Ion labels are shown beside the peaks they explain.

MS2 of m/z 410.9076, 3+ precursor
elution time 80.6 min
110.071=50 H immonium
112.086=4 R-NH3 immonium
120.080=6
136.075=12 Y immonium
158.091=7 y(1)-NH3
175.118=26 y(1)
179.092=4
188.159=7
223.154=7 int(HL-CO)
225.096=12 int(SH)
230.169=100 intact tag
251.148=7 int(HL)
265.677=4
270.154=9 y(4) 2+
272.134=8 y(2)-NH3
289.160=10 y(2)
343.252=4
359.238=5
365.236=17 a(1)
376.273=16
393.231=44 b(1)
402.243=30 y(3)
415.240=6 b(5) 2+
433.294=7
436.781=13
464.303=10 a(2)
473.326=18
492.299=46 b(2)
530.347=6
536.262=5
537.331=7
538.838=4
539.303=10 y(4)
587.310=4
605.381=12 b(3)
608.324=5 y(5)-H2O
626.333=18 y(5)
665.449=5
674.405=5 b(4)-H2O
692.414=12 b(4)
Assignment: (+229.16)-YVISHLNR - 0.99
Modifications: a TMT 6/10/11-plex tag on the N-terminus; Elemental formula: C53[13C]4H92N15[15N]O14; Calculated mass: 1229.7083 Da; Precursor error: -6.0 ppm; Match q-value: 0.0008; Organism: Rattus norvegicus; Precursor neutral mass: 1229.701 Da; Order not fixed by the main ion series: none

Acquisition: Organisms in this study: Mus musculus and Rattus norvegicus. The proteins underwent trypsin digestion. The instrument in this experiment was Q Exactive HF.